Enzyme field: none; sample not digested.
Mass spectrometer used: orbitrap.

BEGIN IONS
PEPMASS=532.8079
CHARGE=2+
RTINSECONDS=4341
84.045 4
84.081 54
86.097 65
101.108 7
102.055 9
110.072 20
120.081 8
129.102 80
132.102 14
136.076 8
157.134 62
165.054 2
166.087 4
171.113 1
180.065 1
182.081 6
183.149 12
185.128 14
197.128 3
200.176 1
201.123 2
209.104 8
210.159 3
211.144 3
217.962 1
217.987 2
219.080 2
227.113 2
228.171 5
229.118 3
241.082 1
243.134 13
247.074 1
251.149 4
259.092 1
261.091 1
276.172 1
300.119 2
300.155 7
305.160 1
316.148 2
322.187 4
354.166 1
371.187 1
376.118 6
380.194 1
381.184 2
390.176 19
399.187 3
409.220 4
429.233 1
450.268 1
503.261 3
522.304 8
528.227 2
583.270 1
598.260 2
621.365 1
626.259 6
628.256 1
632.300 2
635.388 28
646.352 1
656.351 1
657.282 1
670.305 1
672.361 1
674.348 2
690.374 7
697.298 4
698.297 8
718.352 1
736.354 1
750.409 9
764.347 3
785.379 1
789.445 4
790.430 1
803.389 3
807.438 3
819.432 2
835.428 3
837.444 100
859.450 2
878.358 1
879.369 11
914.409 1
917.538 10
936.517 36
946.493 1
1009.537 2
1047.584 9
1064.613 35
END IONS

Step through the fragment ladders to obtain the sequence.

The precursor appears at m/z 532.8079 with charge 2+; its neutral mass is 1063.601 Da.

y ladder, read from the C-terminal end, beginning with water plus a proton (19.018):
y1 166.087: +147.069 = F
y2 322.187: +156.100 = R
y3 409.220: +87.033 = S
y4 522.304: +113.084 = L/I
y5 635.388: +113.084 = L/I
y6 750.409: +115.021 = D
y7 837.444: +87.035 = S
y8 936.517: +99.073 = V
Mass difference, last y ion to MH+: 128.09 = K

The match is KVSDLISRF (calculated mass 1063.603 Da). Note that the steps do not separate L from I.

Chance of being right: 99%
Fragment matches: y1 (166.087) | y2 (322.187) | y3 (409.220) | y4 (522.304) | y5 (635.388) | y6 (750.409) | y7 (837.444) | y8 (936.517) | b2 (228.171) | b8(2+) (450.268) | y2-NH3 (305.160) | y7-H2O (819.432) | b2-H2O (210.159) | b2-NH3 (211.144) | a1 (101.108) | a2 (200.176) | prec (1064.613) | int(SDL) (316.148) | int(SDLI) (429.233) | K-NH3 immonium (84.081) | L/I immonium (86.097) | F immonium (120.081)